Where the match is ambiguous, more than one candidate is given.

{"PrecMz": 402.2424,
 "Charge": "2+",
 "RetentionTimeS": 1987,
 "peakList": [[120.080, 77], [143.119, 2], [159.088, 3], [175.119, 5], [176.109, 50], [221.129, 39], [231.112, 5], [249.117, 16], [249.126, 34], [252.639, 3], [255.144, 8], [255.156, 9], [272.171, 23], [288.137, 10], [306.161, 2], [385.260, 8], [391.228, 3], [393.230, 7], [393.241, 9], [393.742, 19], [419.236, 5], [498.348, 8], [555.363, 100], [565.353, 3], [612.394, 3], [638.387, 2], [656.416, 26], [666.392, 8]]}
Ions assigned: y_1 +R at 175.119, y_2 +P at 272.171, y_3 +I at 385.260, y_4 +L at 498.348, y_5 +G at 555.363, y_6 +T at 656.416, b_2 +FT at 249.126, b_4 +GL at 419.236, y_2-NH3 at 255.144, y_6-H2O at 638.387, b_2-H2O at 231.112, b_3-H2O at 288.137, a_2 at 221.129, p-H2O²⁺ at 393.241, p-NH3²⁺ at 393.742, Imm-F at 120.080
Putative peptide: FTGLIPR 99%
Modified residues: none
Formula: C38H62N10O9
Monoisotopic mass: 802.4701 Da
Precursor error: +0.2 ppm
Neutral mass: 802.470 Da
Order not fixed by the main ion series: none

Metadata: Taxon: Vitis vinifera. Experimental condition: material: leaf apoplastic fluid; extract: apoplastic proteins, methanol/ammonium acetate precipitated, in-gel trypsin digest. Digestion: trypsin. The instrument used was TripleTOF 6600.